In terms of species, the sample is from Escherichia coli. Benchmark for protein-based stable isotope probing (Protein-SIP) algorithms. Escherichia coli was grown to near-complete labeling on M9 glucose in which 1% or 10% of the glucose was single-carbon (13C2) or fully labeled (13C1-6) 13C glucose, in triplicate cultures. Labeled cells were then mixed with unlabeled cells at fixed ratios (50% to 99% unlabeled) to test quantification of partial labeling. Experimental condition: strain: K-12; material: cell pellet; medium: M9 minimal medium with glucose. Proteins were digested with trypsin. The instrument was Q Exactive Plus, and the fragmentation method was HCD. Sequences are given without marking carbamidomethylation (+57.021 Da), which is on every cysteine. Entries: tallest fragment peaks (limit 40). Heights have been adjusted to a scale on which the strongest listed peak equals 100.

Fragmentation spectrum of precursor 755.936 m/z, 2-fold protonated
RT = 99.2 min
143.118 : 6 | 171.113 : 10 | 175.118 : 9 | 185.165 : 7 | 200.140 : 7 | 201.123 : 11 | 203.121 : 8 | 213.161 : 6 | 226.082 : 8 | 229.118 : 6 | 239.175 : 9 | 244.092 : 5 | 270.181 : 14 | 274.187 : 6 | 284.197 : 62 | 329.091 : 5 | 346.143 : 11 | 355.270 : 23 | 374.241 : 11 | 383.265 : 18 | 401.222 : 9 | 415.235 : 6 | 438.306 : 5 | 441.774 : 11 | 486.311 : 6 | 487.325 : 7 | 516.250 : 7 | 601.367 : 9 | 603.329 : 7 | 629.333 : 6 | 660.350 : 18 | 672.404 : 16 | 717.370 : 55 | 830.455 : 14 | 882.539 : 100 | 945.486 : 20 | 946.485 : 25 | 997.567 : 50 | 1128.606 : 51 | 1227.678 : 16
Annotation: 374.241 = y3, 487.325 = y4, 601.367 = y5, 672.404 = y6, 882.539 = y8, 441.774 = y8(2+), 997.567 = y9, 1128.606 = y10, 1227.678 = y11, 171.113 = b2, 284.197 = b3, 383.265 = b4, 629.333 = b6, 143.118 = a2, 355.270 = a4, 185.165 = int. IV-CO, 213.161 = int. IV, 270.181 = int. GIV, 346.143 = int. VMD, 401.222 = int. GIVM
Potential peptides:
* LGIVMDPIANINIK, very high, 99%
Calculated mass: 1509.8589 Da
Share of listed intensity explained: 65%
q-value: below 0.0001
From protein: Glutathione synthetase (gshB, P58578)
Position in protein: 4-17
Neutral mass: 1509.857 Da